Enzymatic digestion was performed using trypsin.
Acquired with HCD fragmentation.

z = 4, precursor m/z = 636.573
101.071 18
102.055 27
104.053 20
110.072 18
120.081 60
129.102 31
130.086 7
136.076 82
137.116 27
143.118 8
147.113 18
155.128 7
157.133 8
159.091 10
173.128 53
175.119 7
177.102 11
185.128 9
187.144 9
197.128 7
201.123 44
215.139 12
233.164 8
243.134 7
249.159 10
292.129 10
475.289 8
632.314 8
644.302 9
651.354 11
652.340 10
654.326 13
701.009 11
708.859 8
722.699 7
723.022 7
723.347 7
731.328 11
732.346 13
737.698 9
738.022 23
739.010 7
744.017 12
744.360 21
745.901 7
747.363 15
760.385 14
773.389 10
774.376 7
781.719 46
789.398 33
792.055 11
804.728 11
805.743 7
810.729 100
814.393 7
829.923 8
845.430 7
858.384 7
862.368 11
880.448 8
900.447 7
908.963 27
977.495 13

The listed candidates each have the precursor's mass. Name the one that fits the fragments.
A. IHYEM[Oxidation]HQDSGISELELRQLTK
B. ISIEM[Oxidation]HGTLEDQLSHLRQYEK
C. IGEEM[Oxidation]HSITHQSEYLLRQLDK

Candidate B. Matches (b and y ions) = 2 for A, 13 for B and 2 for C.

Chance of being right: 0.99
Peaks accounted for:
810.73  y20(3+)
136.08  immonium Y
173.13  a2
781.72  y19(3+)
201.12  b2
129.10  y1-H2O
908.96  y15(2+)
102.06  immonium E
104.05  immonium M
110.07  immonium H
101.07  immonium Q
147.11  y1
977.50  y16(2+)
744.02  y18(3+)
215.14  internal TL
701.01  y17(3+)
651.35  y10(2+)
292.13  internal QY
773.39  y12(2+)
187.14  internal TL-CO
829.92  y13(2+)
880.45  y14(2+)
708.86  y11(2+)
632.31  p-NH3(4+)
130.09  y1-NH3
197.13  internal TL-H2O
900.45  y15-NH3(2+)
243.13  internal IE